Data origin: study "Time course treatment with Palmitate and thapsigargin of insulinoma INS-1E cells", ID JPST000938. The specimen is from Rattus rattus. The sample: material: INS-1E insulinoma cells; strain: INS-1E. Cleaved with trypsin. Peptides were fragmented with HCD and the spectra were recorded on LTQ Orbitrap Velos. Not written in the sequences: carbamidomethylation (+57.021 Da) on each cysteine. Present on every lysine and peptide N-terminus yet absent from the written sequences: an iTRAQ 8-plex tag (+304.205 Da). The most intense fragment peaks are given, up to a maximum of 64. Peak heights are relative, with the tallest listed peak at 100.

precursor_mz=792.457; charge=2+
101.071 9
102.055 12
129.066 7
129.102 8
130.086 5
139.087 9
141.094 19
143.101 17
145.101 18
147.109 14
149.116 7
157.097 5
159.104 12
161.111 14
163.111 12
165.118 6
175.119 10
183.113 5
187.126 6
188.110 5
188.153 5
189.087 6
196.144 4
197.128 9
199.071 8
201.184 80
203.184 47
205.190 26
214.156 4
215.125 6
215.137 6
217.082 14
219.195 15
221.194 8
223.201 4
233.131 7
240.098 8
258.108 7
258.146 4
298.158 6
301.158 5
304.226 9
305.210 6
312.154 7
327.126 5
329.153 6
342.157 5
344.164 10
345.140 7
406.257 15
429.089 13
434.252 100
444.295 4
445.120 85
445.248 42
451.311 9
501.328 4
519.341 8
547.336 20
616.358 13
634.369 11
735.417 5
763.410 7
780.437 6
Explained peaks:
y1	451.311
b1	434.252
b2	547.336
b3	634.369
b4	763.410
b3-18	616.358
a1	406.257
a2	519.341
a4	735.417
internal-SEQ-18	327.126
internal-SEQ	345.140
Imm-Q	101.071
Imm-E	102.055
intact tag	305.210
Best candidate: ELSEQIEK (very high, 99%)
Elemental formula: C55[13C]14H118N16[15N]2O23 | Theoretical neutral mass: 1582.9028 Da | Share of listed intensity explained: 26% | From protein: Ezrin (Ezr, P31977) | Location: 364-371 | Precursor neutral mass: 1582.899 Da